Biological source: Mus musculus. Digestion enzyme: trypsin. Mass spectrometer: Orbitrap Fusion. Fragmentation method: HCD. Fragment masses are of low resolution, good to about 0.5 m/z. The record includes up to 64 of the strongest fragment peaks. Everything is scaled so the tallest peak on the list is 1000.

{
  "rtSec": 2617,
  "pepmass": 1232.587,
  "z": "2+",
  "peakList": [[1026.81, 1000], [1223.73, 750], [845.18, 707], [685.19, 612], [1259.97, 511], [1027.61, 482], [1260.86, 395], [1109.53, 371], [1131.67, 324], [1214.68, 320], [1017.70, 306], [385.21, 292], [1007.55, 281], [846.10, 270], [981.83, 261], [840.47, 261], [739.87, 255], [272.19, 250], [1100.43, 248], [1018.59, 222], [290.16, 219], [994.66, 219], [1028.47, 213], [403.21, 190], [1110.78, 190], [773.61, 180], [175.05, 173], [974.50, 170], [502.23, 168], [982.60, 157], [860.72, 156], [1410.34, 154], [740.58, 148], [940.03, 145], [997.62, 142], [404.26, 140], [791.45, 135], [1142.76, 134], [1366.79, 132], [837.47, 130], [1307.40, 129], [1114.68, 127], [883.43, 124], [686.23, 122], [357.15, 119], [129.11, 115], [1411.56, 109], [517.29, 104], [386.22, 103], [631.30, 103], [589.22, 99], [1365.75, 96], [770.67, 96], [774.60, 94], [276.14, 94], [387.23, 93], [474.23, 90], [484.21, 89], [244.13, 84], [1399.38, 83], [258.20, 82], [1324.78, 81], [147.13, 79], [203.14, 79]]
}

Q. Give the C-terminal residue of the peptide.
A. That is lysine (K).

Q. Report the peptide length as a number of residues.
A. 22 residues.

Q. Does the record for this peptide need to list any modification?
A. Modifications to report: none.

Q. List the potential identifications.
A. AMSLVSSDSEGEQNELRNLQEK
Estimated probability: 99%

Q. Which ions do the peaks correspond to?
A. 147.13: y1, 276.14: y2, 517.29: y4, 631.30: y5, 837.47: y14++, 1131.67: y20++, 203.14: b2, 290.16: b3, 403.21: b4, 502.23: b5, 589.22: b6, 791.45: b8, 1007.55: b10, 129.11: y1-H2O, 258.20: y2-H2O, 272.19: b3-H2O, 385.21: b4-H2O, 484.21: b5-H2O, 175.05: a2, 474.23: a5, 1223.73: precursor-H2O++, 386.22: b4-H2O M+1